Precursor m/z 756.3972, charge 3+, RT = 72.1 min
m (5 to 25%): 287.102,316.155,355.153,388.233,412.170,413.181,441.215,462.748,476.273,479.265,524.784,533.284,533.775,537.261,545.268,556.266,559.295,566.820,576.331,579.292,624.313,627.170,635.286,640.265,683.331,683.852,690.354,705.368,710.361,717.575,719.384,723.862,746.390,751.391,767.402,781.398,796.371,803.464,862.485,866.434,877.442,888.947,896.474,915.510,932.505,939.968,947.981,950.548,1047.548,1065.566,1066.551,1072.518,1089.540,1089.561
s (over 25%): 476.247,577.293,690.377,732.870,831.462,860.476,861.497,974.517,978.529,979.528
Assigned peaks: 476.25 (y4), 577.29 (y5), 690.38 (y6), 803.46 (y7), 860.48 (y8), 974.52 (y9), 1089.56 (y10), 831.46 (b8), 978.53 (b9), 1065.57 (b10), 533.28 (b10(2+)), 732.87 (b14(2+)), 896.47 (b17(2+)), 1072.52 (y10-NH3), 710.36 (y13-NH3(2+)), 947.98 (y17-H2O(2+)), 1047.55 (b10-H2O), 723.86 (b14-H2O(2+)), 979.53 (b9+i)
Likeliest peptide: GIALHPELFSIDNGLLTPTMK (0.99)
Modified residues: none
Theoretical neutral mass: 2266.2031 Da
Precursor mass error: -14.7 ppm
Bonds covered: 10 of 20
Order not fixed by the main ion series: G1-L8, P18-K21

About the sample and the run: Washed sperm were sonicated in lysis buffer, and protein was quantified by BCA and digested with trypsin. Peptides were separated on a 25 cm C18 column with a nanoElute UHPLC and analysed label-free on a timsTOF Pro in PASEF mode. Experimental condition: organism: Macaca fascicularis; material: sperm. Protease for the digest: trypsin. Instrument | timsTOF Pro.